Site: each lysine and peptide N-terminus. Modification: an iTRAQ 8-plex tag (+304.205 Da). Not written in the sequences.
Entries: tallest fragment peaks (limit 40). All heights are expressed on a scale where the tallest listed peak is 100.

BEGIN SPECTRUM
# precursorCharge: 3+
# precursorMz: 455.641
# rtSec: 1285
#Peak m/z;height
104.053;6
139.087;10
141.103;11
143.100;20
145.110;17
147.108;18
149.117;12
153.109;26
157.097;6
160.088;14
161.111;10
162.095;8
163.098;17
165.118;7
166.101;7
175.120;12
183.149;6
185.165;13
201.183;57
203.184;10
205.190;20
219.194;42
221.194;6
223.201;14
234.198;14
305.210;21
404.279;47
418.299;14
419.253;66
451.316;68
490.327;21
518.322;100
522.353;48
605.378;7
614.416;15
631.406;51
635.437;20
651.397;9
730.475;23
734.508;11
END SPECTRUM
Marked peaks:
305.210 → intact tag
419.253 → b_1
451.316 → y_1
490.327 → a_2
518.322 → b_2
522.353 → y_2
631.406 → b_3
635.437 → y_3
730.475 → b_4
734.508 → y_4
First choice: NVIVIAK
Certainty: 0.99
Modified residues: only the fixed ones; Elemental formula: C49[13C]14H113N15[15N]2O15; Share of listed intensity explained: 48%; Bond coverage: 6 of 6; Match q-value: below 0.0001; Protein: aldose reductase (A0A3Q1EZ34); Observed mass: 1363.901 Da; Order taken from the database: none

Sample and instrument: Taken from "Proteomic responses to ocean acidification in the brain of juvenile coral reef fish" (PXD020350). The sample analysed here came from Acanthochromis polyacanthus. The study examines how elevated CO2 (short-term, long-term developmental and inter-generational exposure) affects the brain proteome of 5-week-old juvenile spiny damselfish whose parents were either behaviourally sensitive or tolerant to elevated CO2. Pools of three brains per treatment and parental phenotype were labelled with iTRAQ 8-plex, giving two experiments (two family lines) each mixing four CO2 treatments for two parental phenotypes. Experimental condition: material: whole brain; time: juvenile, 5 weeks old; extract: protein, tryptic peptides, SCX fractionated; mixed channels: control and elevated CO2 (short-term, long-term, inter-generational) for sensitive and tolerant parental phenotypes. Proteins were proteolysed with trypsin. What were the spectra measured on? Q Exactive HF.